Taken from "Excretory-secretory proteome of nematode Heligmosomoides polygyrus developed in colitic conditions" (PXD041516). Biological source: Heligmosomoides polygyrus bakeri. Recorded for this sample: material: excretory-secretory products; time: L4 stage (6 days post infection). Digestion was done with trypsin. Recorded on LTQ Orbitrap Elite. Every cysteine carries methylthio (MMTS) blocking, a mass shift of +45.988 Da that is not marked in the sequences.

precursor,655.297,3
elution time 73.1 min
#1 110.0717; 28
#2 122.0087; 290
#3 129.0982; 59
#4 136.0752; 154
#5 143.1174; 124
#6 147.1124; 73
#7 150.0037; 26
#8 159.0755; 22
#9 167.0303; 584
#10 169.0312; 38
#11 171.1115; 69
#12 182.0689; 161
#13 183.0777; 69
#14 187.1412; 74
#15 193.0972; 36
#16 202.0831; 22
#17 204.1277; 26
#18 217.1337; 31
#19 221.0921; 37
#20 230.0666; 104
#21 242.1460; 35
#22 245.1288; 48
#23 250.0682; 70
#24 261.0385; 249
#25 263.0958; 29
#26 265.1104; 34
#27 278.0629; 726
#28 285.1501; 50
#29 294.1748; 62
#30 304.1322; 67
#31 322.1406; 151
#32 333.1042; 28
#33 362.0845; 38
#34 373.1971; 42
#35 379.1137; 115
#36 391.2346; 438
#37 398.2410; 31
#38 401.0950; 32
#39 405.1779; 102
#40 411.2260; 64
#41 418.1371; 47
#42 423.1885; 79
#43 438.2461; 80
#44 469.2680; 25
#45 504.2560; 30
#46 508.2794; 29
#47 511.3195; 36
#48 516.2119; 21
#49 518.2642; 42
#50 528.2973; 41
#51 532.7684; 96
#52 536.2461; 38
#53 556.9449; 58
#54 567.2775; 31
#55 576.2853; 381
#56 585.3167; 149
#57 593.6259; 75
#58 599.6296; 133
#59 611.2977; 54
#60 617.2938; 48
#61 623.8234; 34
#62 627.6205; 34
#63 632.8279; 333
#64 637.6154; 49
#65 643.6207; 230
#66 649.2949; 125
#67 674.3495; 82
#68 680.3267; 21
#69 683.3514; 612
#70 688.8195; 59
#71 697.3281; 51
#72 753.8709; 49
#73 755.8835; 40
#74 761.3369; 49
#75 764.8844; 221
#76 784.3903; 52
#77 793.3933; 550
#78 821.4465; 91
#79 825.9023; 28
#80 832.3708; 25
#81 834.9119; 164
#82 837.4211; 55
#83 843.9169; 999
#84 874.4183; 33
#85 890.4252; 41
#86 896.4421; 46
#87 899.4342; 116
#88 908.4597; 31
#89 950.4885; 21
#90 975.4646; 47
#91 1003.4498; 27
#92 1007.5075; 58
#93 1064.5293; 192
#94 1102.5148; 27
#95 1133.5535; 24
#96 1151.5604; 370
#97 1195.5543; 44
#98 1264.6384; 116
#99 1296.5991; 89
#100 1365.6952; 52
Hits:
1) CQTGYTLSGGEHVGHPFK - 99%
Modifications: only the fixed ones | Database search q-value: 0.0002 | Species: Heligmosomoides polygyrus | Observed mass: 1962.869 Da
Fragment annotation:
imm. H	110.0717
a1	122.0087
imm. Y	136.0752
y1	147.1124
internal-TG	159.0755
internal-GY-CO	193.0972
internal-SGG	202.0831
internal-PF-CO	217.1337
internal-GY	221.0921
internal-PF	245.1288
a2	250.0682
b2-NH3	261.0385
b2	278.0629
internal-TGY-H2O	304.1322
internal-TGY	322.1406
b3-NH3	362.0845
b3	379.1137
y3	391.2346
y7²⁺	411.2260
internal-TGYT	423.1885
y9²⁺	504.2560
y4	528.2973
y10²⁺	532.7684
y11-H2O²⁺	567.2775
y11²⁺	576.2853
y5	585.3167
y12-H2O²⁺	623.8234
y12²⁺	632.8279
p-H2O³⁺	649.2949
y13-H2O²⁺	674.3495
y13²⁺	683.3514
y14-H2O²⁺	755.8835
y14²⁺	764.8844
y15-H2O²⁺	784.3903
y15²⁺	793.3933
y7	821.4465
y16-H2O²⁺	834.9119
y16²⁺	843.9169
y17-NH3²⁺	899.4342
y8	950.4885
y9	1007.5075
y10	1064.5293
y11-H2O	1133.5535
y11	1151.5604
y12	1264.6384
y13	1365.6952